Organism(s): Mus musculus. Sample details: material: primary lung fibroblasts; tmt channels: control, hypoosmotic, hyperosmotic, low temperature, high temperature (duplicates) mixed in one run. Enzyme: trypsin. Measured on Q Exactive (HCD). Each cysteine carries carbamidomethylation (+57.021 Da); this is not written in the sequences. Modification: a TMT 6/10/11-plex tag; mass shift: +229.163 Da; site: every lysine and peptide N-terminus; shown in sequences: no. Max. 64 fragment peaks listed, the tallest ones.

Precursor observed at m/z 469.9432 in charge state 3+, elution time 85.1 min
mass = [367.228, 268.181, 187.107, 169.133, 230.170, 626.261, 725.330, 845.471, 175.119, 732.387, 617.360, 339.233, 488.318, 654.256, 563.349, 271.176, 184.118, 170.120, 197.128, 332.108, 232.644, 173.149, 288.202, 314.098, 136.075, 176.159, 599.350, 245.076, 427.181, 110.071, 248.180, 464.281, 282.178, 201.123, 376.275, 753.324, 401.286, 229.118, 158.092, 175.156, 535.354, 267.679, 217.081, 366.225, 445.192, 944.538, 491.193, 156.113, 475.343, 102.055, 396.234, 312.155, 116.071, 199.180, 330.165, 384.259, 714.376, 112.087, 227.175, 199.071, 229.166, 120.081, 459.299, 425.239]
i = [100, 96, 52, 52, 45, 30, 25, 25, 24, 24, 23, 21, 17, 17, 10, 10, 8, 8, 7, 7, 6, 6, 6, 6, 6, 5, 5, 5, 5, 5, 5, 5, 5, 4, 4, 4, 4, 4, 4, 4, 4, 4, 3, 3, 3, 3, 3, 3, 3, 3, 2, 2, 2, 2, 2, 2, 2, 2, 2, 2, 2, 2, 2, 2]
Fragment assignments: {"b1": 367.228, "internal PV-CO": 169.133, "intact tag": 230.170, "y7": 845.471, "y1": 175.119, "y6": 732.387, "y5": 617.360, "a1": 339.233, "y4": 488.318, "b3": 563.349, "y2-NH3": 271.176, "b1^2": 184.118, "internal PV": 197.128, "internal DES": 332.108, "b2^2": 232.644, "y2": 288.202, "internal DES-H2O": 314.098, "y5-H2O": 599.350, "internal DE": 245.076, "imm(H)": 110.071, "b2": 464.281, "b3^2": 282.178, "internal SL": 201.123, "y3": 401.286, "internal LD": 229.118, "y1-NH3": 158.092, "a3": 535.354, "internal ES": 217.081, "internal LDES": 445.192, "y8": 944.538, "imm(E)": 102.055, "b5^2": 396.234, "internal ESL-H2O": 312.155, "internal LI-CO": 199.180, "internal ESL": 330.165, "y3-NH3": 384.259, "y6-H2O": 714.376, "imm(R-NH3)": 112.087, "internal LI": 227.175, "internal ES-H2O": 199.071, "internal PVLD": 425.239}
Suggested sequence: HPVLDESLIR, very high, 99%
Monoisotopic mass: 1406.8085 Da; Mass error: -0.5 ppm; Bond coverage: 9 of 9; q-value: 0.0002; Protein's organism: Mus musculus; Observed mass: 1406.808 Da; Order taken from the database: none